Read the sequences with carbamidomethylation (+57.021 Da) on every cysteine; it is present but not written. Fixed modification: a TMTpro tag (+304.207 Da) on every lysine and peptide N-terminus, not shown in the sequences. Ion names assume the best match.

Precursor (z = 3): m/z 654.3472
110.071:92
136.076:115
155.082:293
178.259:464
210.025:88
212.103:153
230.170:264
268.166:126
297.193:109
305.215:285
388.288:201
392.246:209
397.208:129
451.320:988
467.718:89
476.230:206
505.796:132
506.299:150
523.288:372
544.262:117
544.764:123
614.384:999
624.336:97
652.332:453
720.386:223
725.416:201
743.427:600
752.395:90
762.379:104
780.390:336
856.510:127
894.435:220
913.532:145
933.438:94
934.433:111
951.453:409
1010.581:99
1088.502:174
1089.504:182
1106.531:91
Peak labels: 451.320 -> y1 +K | 614.384 -> y2 +Y | 743.427 -> y3 +E | 856.510 -> y4 +L | 913.532 -> y5 +G | 1010.581 -> y6 +P | 505.796 -> y6++ | 392.246 -> b1 +S | 523.288 -> b2 +M | 652.332 -> b3 +E | 780.390 -> b4 +Q | 894.435 -> b5 +N | 951.453 -> b6 +G | 725.416 -> y3-H2O | 762.379 -> b4-H2O | 933.438 -> b6-H2O | 934.433 -> b6-NH3 | 1088.502 -> b8-NH3 | 624.336 -> a3 | 752.395 -> a4 | 155.082 -> internal GP | 212.103 -> internal GPG | 268.166 -> internal PGL | 397.208 -> internal PGLE | 136.076 -> immonium Y | 305.215 -> intact tag | 506.299 -> y6++ iso1 | 1089.504 -> b8-NH3 iso1
Candidate sequences:
1) SMEQNGPGLEYK (secure)
Modifications: only the fixed ones
Formula: C73[13C]14H139N17[15N]4O27S
Monoisotopic mass: 1960.0221 Da
Mass error: -1.2 ppm
Explained intensity: 78%
Bonds covered: 11 of 11
From protein: Neural cell adhesion molecule L1-like protein (Chl1, P70232)
Protein's organism: Mus musculus
Stretches of unproven order: none

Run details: Taxon: Mus musculus. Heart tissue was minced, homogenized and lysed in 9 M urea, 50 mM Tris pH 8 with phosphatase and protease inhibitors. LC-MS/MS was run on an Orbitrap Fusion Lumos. Experimental condition: material: heart. Proteolytic enzyme: trypsin. Recorded with HCD fragmentation (instrument: Orbitrap Fusion Lumos).